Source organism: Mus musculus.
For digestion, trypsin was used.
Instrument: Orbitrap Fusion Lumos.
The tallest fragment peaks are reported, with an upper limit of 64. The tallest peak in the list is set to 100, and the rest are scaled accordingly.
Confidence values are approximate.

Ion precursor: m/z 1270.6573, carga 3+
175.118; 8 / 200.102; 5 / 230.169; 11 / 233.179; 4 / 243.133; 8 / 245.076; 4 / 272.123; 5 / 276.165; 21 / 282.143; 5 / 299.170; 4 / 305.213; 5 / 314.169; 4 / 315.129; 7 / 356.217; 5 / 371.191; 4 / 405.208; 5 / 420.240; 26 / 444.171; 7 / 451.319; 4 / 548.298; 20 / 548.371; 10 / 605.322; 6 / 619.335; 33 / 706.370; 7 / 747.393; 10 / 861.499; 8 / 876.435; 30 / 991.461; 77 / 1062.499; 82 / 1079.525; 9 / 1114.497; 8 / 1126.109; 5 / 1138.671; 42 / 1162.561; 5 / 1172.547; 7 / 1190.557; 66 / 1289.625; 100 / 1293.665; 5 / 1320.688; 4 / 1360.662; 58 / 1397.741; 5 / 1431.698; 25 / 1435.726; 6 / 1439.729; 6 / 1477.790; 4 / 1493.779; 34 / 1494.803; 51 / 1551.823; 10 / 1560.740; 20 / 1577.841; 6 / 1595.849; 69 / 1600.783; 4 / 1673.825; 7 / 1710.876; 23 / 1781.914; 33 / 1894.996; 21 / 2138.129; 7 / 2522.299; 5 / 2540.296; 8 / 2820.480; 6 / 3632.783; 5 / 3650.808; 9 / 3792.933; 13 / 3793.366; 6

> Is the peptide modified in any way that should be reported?
Yes: a TMTpro tag on the N-terminus and a TMTpro tag on K24.

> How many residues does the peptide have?
Peptide length = 30 residues.

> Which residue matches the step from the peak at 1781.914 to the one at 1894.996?
Observed difference: 113.082. Matching residue: leucine or isoleucine (L/I). Residue mass: 113.084.

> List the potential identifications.
[+304.2071]-DQAQEDAQVAAEILEIADTPSGDK[+304.2071]TSLETR 0.99

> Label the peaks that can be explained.
y1 175.118
QA internal 200.102
EI internal 243.133
ED internal 245.076
AAE internal 272.123
y2 276.165
AQV internal 299.170
cleaved tag 305.213
AEI internal 314.169
DAQ internal 315.129
EIL internal 356.217
VAAE internal 371.191
y3 405.208
b1 420.240
AQED internal 444.171
b2 548.298
y5 605.322
b3 619.335
y6 706.370
b4 747.393
b5 876.435
b6 991.461
b7 1062.499
y7 1138.671
a8 1162.561
b8-H2O 1172.547
b8 1190.557
b9 1289.625
b10 1360.662
y10 1397.741
b11 1431.698
y11 1494.803
b12 1560.740
y12-H2O 1577.841
y12 1595.849
b13 1673.825
y13 1710.876
y14 1781.914
y15 1894.996

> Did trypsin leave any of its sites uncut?
1, located after K24.

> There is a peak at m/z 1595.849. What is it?
The peak at m/z 1595.849 comes from y12, that is, the last 12 residues (TPSGDKTSLETR), charge 1+.